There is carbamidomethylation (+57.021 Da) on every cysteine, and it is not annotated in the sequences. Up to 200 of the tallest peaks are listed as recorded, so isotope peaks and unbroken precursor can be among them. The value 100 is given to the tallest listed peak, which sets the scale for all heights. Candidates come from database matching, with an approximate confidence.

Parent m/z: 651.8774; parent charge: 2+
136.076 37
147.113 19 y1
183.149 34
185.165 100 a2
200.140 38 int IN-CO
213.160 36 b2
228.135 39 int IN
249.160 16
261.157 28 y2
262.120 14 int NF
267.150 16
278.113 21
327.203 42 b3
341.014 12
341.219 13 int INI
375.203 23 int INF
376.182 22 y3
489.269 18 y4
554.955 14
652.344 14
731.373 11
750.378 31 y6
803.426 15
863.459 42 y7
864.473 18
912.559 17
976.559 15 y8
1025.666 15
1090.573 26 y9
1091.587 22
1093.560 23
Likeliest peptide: VINIINFLDNK - high
Mass error: +4.5 ppm
Intensity explained: 64%
Observed mass: 1301.740 Da

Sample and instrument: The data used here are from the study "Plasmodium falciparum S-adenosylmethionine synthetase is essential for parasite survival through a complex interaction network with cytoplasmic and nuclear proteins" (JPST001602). Experimental condition: organism: Plasmodium falciparum; strain: NF54; extract: streptavidin pull-down of biotinylated proteins; method: nanoLC-MS/MS Orbitrap Exploris 480 DDA positive mode. Digestion enzyme: trypsin. Fragment ions were generated by HCD.